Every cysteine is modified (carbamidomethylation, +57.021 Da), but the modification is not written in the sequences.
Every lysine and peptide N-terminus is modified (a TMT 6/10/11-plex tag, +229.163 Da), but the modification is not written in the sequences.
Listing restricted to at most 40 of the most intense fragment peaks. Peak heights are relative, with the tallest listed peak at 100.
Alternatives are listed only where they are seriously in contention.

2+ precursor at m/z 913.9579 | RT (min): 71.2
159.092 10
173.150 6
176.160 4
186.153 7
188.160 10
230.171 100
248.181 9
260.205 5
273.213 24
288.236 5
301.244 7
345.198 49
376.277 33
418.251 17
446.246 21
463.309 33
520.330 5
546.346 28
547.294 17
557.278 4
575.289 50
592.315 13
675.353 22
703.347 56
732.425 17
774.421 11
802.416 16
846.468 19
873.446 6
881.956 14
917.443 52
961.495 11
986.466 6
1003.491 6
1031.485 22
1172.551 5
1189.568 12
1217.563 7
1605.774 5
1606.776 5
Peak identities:
y_1: 376.277
y_2: 463.309
b_1: 345.198
b_2: 446.246
b_3: 575.289
b_4: 703.347
b_5: 802.416
b_6: 917.443
b_7: 1031.485
b_8: 1217.563
y_3-CH4SO: 546.346
y_4-CH4SO: 732.425
y_5-CH4SO: 846.468
y_6-CH4SO: 961.495
b_3-H2O: 557.278
a_2: 418.251
a_3: 547.294
a_4: 675.353
a_5: 774.421
a_7: 1003.491
a_8: 1189.568
parent-CH4SO^2: 881.956
imm W: 159.092
cleaved tag: 230.171
Proposed sequence: DTEQVDNWM[+15.9949]SK
Reliability: 99%
PTMs: oxidation on M9
Calculated monoisotopic mass: 1825.8922 Da
Precursor mass error: +4.9 ppm
Matched intensity: 84%
Bonds covered: 10 of 10
Source protein: Spectrin alpha chain, non-erythrocytic 1 (Sptan1, P16546)
Residues: 475-485
Measured neutral mass: 1825.901 Da

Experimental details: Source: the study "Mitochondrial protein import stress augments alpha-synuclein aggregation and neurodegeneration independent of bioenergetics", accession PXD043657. organism=Mus musculus. Recorded for this sample: material: spinal cord, Triton X-100 insoluble fraction; extract: 0.5% Triton X-100 insoluble fraction. The sample was digested using trypsin. The peptides were measured on Orbitrap Fusion Lumos.